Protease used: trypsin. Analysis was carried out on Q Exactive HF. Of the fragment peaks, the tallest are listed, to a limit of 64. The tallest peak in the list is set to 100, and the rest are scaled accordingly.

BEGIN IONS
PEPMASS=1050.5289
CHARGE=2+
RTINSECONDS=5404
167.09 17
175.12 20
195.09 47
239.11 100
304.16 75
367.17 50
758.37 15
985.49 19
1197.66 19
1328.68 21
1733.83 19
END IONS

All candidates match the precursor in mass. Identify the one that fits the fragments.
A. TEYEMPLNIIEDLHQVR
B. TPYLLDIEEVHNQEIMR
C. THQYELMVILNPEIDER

(C)
Matched b and y ions: 1 for A, 1 for B and 8 for C.

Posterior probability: 99%
Peak identities:
* 175.12 = y1
* 304.16 = y2
* 758.37 = y6
* 985.49 = y8
* 1197.66 = y10
* 1328.68 = y11
* 239.11 = b2
* 367.17 = b3